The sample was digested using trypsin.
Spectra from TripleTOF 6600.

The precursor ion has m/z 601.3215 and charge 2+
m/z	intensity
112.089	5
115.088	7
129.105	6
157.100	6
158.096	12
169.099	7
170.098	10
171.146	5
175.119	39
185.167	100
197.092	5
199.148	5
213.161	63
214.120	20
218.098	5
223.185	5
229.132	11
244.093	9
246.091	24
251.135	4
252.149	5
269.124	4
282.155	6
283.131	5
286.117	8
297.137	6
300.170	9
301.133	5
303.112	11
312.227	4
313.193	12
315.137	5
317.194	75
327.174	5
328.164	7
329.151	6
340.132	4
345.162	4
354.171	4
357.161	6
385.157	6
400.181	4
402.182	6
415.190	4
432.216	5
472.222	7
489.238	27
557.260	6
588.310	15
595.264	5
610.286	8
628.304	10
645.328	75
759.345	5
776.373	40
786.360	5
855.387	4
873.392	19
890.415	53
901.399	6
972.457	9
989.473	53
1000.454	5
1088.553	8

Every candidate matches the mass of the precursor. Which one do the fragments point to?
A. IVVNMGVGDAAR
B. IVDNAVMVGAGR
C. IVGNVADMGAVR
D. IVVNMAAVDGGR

(A)
Ion matches (b and y): 12 for A, 4 for B, 4 for C and 8 for D.

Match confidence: 99%
Ion assignments: 175.119: y1; 317.194: y3; 432.216: y4; 489.238: y5; 588.310: y6; 645.328: y7; 776.373: y8; 890.415: y9; 989.473: y10; 1088.553: y11; 213.161: b2; 312.227: b3; 229.132: y2-NH3; 300.170: y3-NH3; 415.190: y4-NH3; 472.222: y5-NH3; 628.304: y7-NH3; 759.345: y8-NH3; 873.392: y9-NH3; 972.457: y10-NH3; 185.167: a2; 214.120: int VN; 218.098: int NM-CO; 244.093: int GDA; 246.091: int NM; 303.112: int NMG; 345.162: int VNM; 402.182: int VNMG